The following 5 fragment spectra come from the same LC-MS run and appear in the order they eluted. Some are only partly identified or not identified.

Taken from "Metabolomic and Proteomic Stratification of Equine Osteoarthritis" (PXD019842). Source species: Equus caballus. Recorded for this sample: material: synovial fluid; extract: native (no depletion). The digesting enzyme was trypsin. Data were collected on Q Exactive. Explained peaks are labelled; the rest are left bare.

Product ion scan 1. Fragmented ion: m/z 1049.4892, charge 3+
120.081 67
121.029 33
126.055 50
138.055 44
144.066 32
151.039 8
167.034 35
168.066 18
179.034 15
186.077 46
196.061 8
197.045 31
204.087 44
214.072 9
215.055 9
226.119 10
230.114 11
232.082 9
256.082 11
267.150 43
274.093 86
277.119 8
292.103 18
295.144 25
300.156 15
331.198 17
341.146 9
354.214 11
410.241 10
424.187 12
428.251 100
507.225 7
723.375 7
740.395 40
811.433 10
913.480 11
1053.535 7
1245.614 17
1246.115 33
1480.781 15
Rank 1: no reliable match
Observed mass: 3145.446 Da

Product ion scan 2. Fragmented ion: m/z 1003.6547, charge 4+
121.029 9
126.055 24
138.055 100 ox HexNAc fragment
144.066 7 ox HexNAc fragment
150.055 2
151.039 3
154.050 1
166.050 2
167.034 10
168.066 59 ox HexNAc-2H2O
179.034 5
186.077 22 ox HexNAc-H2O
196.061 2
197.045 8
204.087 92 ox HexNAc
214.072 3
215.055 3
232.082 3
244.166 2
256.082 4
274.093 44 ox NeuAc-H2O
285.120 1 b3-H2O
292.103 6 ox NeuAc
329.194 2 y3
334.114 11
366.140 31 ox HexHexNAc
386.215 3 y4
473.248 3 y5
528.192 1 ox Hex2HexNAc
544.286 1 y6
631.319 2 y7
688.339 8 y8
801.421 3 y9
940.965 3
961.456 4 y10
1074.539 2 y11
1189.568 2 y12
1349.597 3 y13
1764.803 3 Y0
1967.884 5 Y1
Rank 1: N[Glycan:HexNAc5Hex4NeuAc2]STLC[Carbamidomethyl]DLC[Carbamidomethyl]IGSASGPGR with an M+1 precursor - 0.90
Theoretical neutral mass: 4009.5921 Da | Explained intensity: 81% | Cleavages seen: 11 of 16 | Observed mass: 4010.590 Da (M+1 peak)

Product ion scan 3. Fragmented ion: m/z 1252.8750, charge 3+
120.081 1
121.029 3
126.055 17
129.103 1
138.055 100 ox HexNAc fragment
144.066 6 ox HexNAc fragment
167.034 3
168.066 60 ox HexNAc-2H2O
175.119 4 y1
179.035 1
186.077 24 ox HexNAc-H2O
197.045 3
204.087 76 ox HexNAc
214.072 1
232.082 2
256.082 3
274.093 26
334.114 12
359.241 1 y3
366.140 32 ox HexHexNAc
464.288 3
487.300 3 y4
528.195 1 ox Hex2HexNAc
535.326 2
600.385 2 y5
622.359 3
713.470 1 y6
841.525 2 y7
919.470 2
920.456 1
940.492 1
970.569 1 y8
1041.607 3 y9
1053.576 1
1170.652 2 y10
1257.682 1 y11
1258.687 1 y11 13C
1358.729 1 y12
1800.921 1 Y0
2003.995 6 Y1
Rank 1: AENQTSEAEQLIQAIR with an N-glycan of about 1956 Da, composition not settled - 0.90
Observed mass: 3755.603 Da

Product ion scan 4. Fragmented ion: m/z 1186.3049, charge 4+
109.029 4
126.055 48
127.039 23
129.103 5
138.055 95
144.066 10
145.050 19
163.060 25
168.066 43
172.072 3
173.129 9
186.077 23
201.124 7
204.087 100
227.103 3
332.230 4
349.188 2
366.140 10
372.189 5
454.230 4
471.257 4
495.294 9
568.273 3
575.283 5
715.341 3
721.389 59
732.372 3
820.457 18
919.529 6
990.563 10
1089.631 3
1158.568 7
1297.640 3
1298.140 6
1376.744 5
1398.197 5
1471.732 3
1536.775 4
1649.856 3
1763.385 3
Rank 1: unknown
Observed mass: 4741.190 Da

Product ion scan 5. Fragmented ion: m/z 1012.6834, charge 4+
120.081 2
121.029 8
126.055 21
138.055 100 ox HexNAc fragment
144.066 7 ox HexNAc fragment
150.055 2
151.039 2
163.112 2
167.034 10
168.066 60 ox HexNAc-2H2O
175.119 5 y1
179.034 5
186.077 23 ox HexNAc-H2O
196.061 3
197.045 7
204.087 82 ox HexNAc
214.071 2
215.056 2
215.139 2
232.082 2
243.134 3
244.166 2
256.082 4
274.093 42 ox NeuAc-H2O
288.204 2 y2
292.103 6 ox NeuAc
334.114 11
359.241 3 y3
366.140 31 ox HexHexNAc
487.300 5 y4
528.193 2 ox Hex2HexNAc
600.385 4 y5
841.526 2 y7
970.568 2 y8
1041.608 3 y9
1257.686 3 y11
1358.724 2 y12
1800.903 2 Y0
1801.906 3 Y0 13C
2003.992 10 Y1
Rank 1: AEN[Glycan:HexNAc5Hex4NeuAc2]QTSEAEQLIQAIR with an M+1 precursor - 0.90
Theoretical neutral mass: 4045.7004 Da | Explained intensity: 82% | Cleavages seen: 10 of 15 | Taxon: Equus caballus | Observed mass: 4046.704 Da (M+1 peak)